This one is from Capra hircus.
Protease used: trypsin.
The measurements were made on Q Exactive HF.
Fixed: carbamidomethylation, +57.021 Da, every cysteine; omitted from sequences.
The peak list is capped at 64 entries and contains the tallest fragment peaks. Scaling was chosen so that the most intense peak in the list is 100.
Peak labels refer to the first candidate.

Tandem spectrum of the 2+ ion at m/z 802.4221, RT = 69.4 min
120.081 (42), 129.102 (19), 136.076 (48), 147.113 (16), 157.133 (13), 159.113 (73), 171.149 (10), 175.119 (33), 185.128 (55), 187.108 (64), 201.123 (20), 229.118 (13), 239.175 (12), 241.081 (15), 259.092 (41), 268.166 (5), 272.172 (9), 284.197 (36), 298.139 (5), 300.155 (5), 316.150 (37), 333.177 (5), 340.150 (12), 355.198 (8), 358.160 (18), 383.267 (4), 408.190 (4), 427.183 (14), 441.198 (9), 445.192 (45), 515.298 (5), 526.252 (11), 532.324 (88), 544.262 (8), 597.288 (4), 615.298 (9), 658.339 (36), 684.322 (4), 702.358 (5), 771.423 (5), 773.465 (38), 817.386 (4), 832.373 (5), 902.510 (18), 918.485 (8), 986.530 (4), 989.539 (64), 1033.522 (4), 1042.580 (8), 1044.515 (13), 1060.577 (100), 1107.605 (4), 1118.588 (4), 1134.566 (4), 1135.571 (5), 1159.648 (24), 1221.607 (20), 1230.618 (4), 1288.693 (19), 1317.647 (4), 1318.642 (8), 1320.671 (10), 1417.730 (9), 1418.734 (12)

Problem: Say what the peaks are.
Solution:
* 175.119 = y1+ +R
* 532.324 = y4+ +PFL
* 773.465 = y6+ +LQ
* 902.510 = y7+ +E
* 989.539 = y8+ +S
* 1060.577 = y9+ +A
* 1159.648 = y10+ +V
* 1288.693 = y11+ +E
* 1417.730 = y12+ +E
* 187.108 = b2+ +SV
* 316.150 = b3+ +E
* 445.192 = b4+ +E
* 544.262 = b5+ +V
* 615.298 = b6+ +A
* 515.298 = y4-NH3+
* 298.139 = b3-H2O+
* 427.183 = b4-H2O+
* 526.252 = b5-H2O+
* 597.288 = b6-H2O+
* 684.322 = b7-H2O+
* 159.113 = a2+
* 201.123 = int VE-CO
* 229.118 = int VE
* 241.081 = int EE-H2O
* 259.092 = int EE
* 300.155 = int EVA
* 340.150 = int VEE-H2O
* 358.160 = int VEE
* 120.081 = imm F
* 1418.734 = y12+ iso1

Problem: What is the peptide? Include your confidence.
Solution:
1) SVEEVASELQPFLR	99%

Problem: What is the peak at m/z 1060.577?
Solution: The peak at m/z 1060.577 belongs to y9+, i.e. the last 9 residues (ASELQPFLR), charge 1+.

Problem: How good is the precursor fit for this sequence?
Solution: Calculated m/z 802.4199 implies an error of +2.7 ppm.